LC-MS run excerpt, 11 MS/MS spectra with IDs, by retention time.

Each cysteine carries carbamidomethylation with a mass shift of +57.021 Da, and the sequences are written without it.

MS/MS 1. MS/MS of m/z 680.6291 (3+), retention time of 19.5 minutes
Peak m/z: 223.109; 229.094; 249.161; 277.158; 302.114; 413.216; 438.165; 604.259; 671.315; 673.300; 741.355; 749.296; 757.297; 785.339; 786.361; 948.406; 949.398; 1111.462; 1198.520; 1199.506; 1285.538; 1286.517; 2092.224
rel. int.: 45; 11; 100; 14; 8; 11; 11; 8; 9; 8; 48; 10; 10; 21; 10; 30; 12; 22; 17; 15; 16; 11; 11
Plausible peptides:
  YISYNNSSYYNEEHEK 0.90
Modified residues: none
Interpreted peaks: 229.094 (internal NN), 249.161 (a2), 277.158 (b2), 413.216 (y3), 785.339 (y6), 948.406 (y7), 1111.462 (y8), 1198.520 (y9), 1285.538 (y10)

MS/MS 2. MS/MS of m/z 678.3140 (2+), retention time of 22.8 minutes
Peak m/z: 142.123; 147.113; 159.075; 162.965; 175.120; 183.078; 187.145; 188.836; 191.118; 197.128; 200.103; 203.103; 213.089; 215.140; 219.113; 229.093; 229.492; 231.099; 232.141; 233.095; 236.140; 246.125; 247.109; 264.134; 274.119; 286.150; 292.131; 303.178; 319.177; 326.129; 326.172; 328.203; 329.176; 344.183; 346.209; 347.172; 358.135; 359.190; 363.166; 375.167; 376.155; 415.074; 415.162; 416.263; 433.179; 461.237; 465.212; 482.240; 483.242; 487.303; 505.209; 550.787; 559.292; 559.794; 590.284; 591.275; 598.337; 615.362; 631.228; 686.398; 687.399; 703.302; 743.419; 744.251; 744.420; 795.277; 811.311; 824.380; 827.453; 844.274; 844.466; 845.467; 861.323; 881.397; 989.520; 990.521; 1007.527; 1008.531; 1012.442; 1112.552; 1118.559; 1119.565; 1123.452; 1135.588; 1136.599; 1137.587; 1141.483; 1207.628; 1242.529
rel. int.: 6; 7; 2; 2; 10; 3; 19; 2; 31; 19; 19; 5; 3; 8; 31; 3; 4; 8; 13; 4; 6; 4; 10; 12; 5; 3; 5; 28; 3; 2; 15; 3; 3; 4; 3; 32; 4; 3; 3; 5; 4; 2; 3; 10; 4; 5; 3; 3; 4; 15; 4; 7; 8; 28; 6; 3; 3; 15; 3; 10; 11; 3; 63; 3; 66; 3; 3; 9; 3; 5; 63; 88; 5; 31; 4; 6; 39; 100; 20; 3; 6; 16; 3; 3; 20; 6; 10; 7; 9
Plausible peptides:
  ITEMGFSEDQAK 0.99
Modified residues: none
Interpreted peaks: 147.113 (y1), 187.145 (a2), 197.128 (b2-H2O), 215.140 (b2), 326.172 (b3-H2O), 344.183 (b3), 346.209 (y3), 461.237 (y4), 590.284 (y5), 824.380 (y7), 881.397 (y8), 1012.442 (y9), 1141.483 (y10), 1242.529 (y11)
Probably mixed in: FAQYTGAQAIAGR, charge 2, m/z 677.35; its peaks: 175.120 (y1), 219.113 (b2), 232.141 (y2), 303.178 (y3), 347.172 (b3), 416.263 (y4), 487.303 (y5), 615.362 (y6), 686.398 (y7), 743.419 (y8), 844.466 (y9), 1007.527 (y10), 1135.588 (y11)

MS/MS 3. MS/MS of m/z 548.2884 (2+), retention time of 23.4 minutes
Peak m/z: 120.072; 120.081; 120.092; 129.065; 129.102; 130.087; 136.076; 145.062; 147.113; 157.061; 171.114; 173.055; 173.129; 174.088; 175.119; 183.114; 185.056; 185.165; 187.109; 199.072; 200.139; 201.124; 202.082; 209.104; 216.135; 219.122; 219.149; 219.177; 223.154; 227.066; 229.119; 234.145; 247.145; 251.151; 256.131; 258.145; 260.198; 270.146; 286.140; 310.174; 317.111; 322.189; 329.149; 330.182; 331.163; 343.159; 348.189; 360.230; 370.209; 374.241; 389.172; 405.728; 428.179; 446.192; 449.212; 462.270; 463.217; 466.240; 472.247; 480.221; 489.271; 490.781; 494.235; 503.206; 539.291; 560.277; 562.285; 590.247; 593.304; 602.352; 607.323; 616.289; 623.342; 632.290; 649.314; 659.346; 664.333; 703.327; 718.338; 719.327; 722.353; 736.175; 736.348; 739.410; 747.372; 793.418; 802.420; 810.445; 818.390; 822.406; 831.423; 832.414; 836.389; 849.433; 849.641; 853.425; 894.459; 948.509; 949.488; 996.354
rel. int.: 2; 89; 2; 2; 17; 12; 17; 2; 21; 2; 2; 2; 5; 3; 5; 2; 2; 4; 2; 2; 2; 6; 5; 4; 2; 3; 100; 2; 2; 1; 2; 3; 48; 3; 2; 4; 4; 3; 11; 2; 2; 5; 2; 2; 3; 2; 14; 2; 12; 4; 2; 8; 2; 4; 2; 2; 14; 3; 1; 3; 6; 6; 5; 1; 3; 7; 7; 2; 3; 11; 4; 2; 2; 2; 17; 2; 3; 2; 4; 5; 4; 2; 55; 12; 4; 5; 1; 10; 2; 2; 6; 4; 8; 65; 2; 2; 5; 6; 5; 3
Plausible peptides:
  FVISSVDNSK 0.99
Modified residues: none
Interpreted peaks: 120.081 (imm F), 129.102 (y1-H2O), 130.087 (y1-NH3), 147.113 (y1), 173.129 (internal IS-CO), 174.088 (internal NS-CO), 183.114 (internal IS-H2O), 187.109 (internal SV), 201.124 (internal IS), 202.082 (internal NS), 216.135 (y2-H2O), 219.149 (a2), 234.145 (y2), 247.145 (b2), 317.111 (internal DNS), 329.149 (internal VDN), 331.163 (y3-NH3), 348.189 (y3), 360.230 (b3), 446.192 (y4-NH3), 463.217 (y4), 466.240 (y9-NH3^2), 562.285 (y5), 632.290 (y6-NH3), 649.314 (y6), 718.338 (y7-H2O), 719.327 (y7-NH3), 736.348 (y7), 831.423 (y8-H2O), 832.414 (y8-NH3), 849.433 (y8), 948.509 (y9)
Probably mixed in: LHENIDNLK, charge 2, m/z 548.30; its peaks: 251.151 (b2), 260.198 (y2), 374.241 (y3), 489.271 (y4), 494.235 (b4), 602.352 (y5), 607.323 (b5), 722.353 (b6), 836.389 (b7)

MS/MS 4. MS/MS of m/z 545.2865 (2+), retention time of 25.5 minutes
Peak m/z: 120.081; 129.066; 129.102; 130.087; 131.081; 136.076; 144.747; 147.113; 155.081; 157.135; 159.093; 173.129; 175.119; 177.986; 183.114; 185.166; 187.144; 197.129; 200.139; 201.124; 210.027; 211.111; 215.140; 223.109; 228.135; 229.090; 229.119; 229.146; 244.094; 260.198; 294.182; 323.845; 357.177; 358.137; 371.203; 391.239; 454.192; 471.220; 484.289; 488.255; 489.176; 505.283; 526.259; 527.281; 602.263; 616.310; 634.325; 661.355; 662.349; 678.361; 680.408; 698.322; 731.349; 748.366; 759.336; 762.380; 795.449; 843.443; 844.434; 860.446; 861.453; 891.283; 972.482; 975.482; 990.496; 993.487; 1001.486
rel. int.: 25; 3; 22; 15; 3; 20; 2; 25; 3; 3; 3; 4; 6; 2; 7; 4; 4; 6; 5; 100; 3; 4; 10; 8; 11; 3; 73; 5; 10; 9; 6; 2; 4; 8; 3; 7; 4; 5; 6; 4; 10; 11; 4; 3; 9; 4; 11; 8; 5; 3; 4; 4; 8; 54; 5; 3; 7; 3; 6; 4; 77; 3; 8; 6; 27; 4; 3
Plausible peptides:
  VEINENMLK 0.99
Modified residues: none
Interpreted peaks: 129.102 (y1-H2O), 130.087 (y1-NH3), 147.113 (y1), 200.139 (internal IN-CO), 201.124 (a2), 211.111 (b2-H2O), 228.135 (internal IN), 229.119 (b2), 244.094 (internal NE), 260.198 (y2), 357.177 (internal EIN), 358.137 (internal NEN), 391.239 (y3), 471.220 (internal INEN), 488.255 (y4-NH3), 489.176 (internal NENM), 505.283 (y4), 616.310 (y5-H2O), 634.325 (y5), 748.366 (y6), 843.443 (y7-H2O), 861.453 (y7), 972.482 (y8-H2O), 990.496 (y8)

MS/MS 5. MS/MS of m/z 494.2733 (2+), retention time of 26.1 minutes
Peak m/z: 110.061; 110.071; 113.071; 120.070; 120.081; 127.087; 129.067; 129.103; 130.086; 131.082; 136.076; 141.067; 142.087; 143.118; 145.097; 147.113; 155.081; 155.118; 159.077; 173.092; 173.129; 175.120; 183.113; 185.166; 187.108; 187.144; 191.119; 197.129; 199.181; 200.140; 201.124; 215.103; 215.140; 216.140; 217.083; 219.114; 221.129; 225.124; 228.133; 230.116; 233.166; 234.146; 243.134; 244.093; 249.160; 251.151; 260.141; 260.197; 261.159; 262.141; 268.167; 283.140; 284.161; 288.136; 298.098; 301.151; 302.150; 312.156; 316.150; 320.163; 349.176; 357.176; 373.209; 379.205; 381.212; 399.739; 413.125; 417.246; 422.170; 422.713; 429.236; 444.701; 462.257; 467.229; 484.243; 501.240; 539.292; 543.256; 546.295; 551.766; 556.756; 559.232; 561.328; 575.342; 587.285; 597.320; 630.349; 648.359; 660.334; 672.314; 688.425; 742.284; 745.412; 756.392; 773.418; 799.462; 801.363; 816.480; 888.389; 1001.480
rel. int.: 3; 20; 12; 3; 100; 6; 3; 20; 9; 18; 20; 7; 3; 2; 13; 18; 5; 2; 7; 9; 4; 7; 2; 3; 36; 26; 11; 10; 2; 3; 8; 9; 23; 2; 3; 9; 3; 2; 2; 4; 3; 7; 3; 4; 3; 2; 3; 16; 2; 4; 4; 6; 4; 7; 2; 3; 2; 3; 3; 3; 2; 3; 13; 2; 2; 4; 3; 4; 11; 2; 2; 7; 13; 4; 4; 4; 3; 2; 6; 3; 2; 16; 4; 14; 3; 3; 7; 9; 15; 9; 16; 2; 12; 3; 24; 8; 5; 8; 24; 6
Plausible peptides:
  ELPSVLSDK 0.90
Modified residues: none
Interpreted peaks: 129.103 (y1-H2O), 130.086 (y1-NH3), 147.113 (y1), 215.140 (a2), 225.124 (b2-H2O), 243.134 (b2), 262.141 (y2), 349.176 (y3), 373.209 (y7^2), 462.257 (y4), 561.328 (y5), 630.349 (y6-H2O), 648.359 (y6), 745.412 (y7)
Probably mixed in: GTFATLSELHCDK, charge 3, m/z 493.57; its peaks: 159.077 (b2), 422.170 (y3), 559.232 (y4), 672.314 (y5), 801.363 (y6), 888.389 (y7), 1001.480 (y8)

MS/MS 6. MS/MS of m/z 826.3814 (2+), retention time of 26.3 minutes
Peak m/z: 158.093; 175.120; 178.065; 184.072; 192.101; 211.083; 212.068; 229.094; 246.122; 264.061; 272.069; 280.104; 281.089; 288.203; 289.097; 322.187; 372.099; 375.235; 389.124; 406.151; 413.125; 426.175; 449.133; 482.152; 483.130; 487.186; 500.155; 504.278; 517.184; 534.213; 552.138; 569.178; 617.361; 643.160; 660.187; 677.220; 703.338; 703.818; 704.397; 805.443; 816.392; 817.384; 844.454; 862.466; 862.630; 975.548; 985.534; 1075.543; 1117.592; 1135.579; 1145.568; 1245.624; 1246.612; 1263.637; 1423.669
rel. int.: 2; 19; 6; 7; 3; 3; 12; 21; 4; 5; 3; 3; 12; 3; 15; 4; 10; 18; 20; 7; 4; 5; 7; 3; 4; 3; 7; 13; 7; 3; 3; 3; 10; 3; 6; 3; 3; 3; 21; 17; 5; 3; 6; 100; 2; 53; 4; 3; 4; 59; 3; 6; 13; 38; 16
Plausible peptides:
  NNCQCLGTSLESIR 0.99
Modified residues: only the fixed ones
Interpreted peaks: 158.093 (y1-NH3), 175.120 (y1), 211.083 (b2-H2O), 212.068 (b2-NH3), 229.094 (b2), 288.203 (y2), 289.097 (internal CQ), 372.099 (b3-NH3), 375.235 (y3), 389.124 (b3), 500.155 (b4-NH3), 504.278 (y4), 517.184 (b4), 617.361 (y5), 660.187 (b5-NH3), 677.220 (b5), 703.338 (y12-H2O^2), 703.818 (y12-NH3^2), 704.397 (y6), 805.443 (y7), 817.384 (p-H2O^2), 844.454 (y8-H2O), 862.466 (y8), 975.548 (y9), 1135.579 (y10), 1245.624 (y11-H2O), 1246.612 (y11-NH3), 1263.637 (y11), 1423.669 (y12)

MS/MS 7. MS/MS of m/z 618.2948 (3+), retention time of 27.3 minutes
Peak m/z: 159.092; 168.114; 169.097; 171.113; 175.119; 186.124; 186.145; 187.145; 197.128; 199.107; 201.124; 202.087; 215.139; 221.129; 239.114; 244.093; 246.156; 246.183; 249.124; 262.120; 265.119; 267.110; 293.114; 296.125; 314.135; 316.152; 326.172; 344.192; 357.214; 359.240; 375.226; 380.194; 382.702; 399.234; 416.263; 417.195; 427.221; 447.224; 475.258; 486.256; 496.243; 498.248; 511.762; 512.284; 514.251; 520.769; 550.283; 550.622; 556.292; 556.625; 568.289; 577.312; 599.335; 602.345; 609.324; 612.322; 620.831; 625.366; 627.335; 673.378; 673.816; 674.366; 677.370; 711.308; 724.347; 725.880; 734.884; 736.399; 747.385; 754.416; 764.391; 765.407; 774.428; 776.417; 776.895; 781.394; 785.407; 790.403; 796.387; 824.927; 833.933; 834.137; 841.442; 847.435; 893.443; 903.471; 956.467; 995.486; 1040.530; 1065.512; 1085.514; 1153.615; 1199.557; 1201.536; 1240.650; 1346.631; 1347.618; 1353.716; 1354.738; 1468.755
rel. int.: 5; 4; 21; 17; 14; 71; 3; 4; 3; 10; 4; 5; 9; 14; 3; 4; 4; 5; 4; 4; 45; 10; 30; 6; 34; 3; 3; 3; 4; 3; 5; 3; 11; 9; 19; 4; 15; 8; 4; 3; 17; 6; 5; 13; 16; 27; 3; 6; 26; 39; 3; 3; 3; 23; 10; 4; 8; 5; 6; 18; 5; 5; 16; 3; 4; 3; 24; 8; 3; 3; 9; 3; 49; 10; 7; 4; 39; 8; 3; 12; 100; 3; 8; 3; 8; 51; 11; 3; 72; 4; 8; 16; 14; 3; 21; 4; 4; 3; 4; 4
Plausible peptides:
  YELTFNEDSEIHEVK 0.90
Modified residues: none
Interpreted peaks: 246.183 (y2), 265.119 (a2), 293.114 (b2), 357.214 (y3-H2O), 375.226 (y3), 512.284 (y4), 625.366 (y5), 673.816 (y11^2), 724.347 (y12^2), 736.399 (y6-H2O), 754.416 (y6), 841.442 (y7), 956.467 (y8), 1085.514 (y9), 1199.557 (y10), 1346.631 (y11)
Probably mixed in: GKPTDLSIHETAWGLAR, charge 3, m/z 618.00; its peaks: 175.119 (y1), 186.124 (b2), 246.156 (y2), 359.240 (y3), 416.263 (y4), 602.345 (y5), 673.378 (y6), 774.428 (y7), 903.471 (y8), 1040.530 (y9), 1153.615 (y10), 1240.650 (y11), 1468.755 (y13)

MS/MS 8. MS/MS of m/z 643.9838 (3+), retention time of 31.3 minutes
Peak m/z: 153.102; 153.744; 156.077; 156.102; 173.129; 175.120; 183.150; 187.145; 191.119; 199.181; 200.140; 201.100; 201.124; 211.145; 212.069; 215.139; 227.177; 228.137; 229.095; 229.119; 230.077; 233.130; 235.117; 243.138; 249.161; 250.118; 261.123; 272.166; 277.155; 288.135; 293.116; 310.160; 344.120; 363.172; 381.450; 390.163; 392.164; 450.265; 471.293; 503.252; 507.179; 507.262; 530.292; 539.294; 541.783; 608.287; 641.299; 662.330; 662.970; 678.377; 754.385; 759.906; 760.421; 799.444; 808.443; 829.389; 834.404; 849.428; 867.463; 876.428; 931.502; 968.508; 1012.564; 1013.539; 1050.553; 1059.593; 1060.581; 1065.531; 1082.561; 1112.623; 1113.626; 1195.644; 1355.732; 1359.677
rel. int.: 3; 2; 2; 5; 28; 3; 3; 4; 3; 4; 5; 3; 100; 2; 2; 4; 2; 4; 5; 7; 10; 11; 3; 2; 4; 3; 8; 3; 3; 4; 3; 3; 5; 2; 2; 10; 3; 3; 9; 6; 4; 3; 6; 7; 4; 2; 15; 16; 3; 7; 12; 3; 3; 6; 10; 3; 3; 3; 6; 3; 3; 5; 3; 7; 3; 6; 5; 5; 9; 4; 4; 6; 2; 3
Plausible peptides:
  DIDNNYINTIIHNNEK 0.90
Modified residues: none
Interpreted peaks: 201.124 (a2), 229.119 (b2), 344.120 (internal DNN), 541.783 (y9^2), 641.299 (y5), 754.385 (y6), 867.463 (y7), 968.508 (y8), 1065.531 (y9-NH3), 1082.561 (y9), 1195.644 (y10)

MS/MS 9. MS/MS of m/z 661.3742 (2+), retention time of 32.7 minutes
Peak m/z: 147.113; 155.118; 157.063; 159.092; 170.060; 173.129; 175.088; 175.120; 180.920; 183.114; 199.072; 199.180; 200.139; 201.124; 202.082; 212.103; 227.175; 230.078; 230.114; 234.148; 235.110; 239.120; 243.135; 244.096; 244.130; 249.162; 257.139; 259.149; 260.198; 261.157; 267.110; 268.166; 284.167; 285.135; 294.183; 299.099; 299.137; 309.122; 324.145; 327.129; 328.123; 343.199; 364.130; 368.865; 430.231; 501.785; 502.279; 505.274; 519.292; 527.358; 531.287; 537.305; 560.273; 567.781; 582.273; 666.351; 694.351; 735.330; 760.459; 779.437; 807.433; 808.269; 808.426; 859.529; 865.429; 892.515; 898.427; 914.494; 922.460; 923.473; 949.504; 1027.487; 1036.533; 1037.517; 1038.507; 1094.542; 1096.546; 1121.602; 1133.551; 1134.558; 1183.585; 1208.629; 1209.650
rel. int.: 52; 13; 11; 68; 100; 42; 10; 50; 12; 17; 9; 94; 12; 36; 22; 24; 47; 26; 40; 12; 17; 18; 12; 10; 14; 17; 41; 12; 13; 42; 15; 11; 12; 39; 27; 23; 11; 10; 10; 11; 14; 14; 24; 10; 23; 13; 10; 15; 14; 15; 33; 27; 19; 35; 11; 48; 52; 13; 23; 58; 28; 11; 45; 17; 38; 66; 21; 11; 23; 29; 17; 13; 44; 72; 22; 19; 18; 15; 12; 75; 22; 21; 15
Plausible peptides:
  ISTQLIEYLNK 0.99
Modified residues: none
Interpreted peaks: 147.113 (y1), 173.129 (a2), 183.114 (b2-H2O), 201.124 (b2), 244.130 (y2-NH3), 261.157 (y2), 343.199 (internal TQL), 430.231 (b4), 501.785 (y8-H2O^2), 502.279 (y8-NH3^2), 519.292 (y4-H2O), 537.305 (y4), 666.351 (y5), 779.437 (y6), 892.515 (y7)
Probably mixed in: WPNDLYLQDR, charge 2, m/z 660.33; its peaks: 175.120 (y1), 531.287 (y4), 694.351 (y5), 807.433 (y6), 922.460 (y7)

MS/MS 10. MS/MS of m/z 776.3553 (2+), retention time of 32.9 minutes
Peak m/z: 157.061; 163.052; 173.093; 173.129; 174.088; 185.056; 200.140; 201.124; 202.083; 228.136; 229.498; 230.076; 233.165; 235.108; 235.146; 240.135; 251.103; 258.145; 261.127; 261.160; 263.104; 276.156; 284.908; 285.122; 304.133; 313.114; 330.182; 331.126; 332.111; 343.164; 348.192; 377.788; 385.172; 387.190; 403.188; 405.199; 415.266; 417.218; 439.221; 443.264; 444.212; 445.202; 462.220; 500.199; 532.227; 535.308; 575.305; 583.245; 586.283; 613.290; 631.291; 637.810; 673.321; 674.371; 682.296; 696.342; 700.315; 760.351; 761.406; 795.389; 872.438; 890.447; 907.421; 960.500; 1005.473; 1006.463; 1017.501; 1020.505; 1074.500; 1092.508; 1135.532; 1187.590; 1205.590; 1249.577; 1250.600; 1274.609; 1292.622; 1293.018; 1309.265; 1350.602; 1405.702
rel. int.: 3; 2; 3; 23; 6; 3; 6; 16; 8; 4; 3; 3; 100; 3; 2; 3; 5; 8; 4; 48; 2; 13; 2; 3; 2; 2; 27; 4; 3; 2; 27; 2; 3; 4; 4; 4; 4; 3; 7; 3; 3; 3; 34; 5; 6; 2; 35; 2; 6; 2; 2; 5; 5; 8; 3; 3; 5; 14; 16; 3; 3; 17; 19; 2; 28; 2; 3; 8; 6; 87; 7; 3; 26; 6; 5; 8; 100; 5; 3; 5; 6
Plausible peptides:
  NSTNDLFSSFYEK 0.90
Modified residues: none
Interpreted peaks: 174.088 (a2), 185.056 (b2-NH3), 202.083 (b2), 258.145 (y2-H2O), 276.156 (y2), 285.122 (b3-H2O), 439.221 (y3), 586.283 (y4), 673.321 (y5), 760.351 (y6), 907.421 (y7), 1020.505 (y8), 1135.532 (y9), 1249.577 (y10)
Probably mixed in: FLSLSDESVLGEEK, charge 2, m/z 776.89; its peaks: 261.160 (b2), 348.192 (b3), 405.199 (y3), 462.220 (y4), 575.305 (y5), 674.371 (y6), 761.406 (y7), 890.447 (y8), 1005.473 (y9), 1092.508 (y10), 1205.590 (y11), 1292.622 (y12), 1405.702 (y13)

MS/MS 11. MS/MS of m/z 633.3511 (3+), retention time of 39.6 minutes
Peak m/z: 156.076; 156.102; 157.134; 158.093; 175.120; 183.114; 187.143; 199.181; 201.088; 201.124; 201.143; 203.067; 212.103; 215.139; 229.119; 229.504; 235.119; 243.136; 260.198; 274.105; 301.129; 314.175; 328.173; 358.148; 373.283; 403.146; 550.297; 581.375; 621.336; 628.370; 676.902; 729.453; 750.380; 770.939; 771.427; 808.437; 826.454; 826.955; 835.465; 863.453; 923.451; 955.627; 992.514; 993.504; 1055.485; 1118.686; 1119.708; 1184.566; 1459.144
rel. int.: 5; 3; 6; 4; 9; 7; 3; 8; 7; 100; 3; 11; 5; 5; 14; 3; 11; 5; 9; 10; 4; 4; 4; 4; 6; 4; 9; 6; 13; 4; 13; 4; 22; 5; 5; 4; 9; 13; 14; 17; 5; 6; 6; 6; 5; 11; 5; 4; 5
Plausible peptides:
  DLETSPHYLLNEILIK 0.99
Modified residues: none
Interpreted peaks: 187.143 (y3^2), 201.124 (a2), 215.139 (internal LE-CO), 229.119 (b2), 235.119 (internal PH), 243.136 (internal LE), 260.198 (y2), 301.129 (internal HY), 373.283 (y3), 628.370 (y10^2), 676.902 (y11^2), 729.453 (y6), 770.939 (y13^2), 826.454 (y14-H2O^2), 826.955 (y14-NH3^2), 835.465 (y14^2), 955.627 (y8), 1118.686 (y9)

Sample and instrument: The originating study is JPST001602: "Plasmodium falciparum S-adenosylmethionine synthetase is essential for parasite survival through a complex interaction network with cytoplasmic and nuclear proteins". The sample: organism: Plasmodium falciparum; strain: NF54; extract: streptavidin pull-down of biotinylated proteins; method: nanoLC-MS/MS Orbitrap Exploris 480 DDA positive mode. Proteolysis: trypsin. The experiment used HCD for fragmentation.